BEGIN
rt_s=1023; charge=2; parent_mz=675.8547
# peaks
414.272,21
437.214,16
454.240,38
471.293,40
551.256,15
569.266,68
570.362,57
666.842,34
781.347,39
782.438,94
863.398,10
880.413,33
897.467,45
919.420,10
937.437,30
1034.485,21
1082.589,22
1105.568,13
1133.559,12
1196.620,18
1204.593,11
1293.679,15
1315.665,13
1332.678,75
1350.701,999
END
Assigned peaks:
414.272: y(4)
437.214: b(5)-NH3
454.240: b(5)
471.293: y(5)
551.256: b(6)-H2O
569.266: b(6)
570.362: y(6)
666.842: parent-H2O++
781.347: b(8)
782.438: y(8)
863.398: b(9)-NH3
880.413: b(9)
897.467: y(9)
919.420: b(10)-H2O
937.437: b(10)
1034.485: b(11)
1082.589: y(11)
1105.568: a(12)
1133.559: b(12)
1196.620: y(12)
1204.593: b(13)
1293.679: y(13)
1350.701: parent
Best candidate: GPNGKDPDVGPVAK (99%)
Modifications: none | Formula: C58H95N17O20 | Calculated mass: 1349.6939 Da | Matched intensity: 95% | Cleavages seen: 11 of 13 | Protein: Peptidase, M16 family (CCNA_02721, A0A0H3CCX1) | Location: 293-306 | Measured neutral mass: 1349.695 Da

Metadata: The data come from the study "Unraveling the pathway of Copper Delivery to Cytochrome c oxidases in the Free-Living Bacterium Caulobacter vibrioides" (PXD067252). Organism(s): Caulobacter vibrioides NA1000. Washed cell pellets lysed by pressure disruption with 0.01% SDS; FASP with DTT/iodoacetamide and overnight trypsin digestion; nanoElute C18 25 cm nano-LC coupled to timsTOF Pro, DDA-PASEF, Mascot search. The sample: strain: NA1000; material: whole cells. Digestion was done with trypsin. The data come from timsTOF Pro.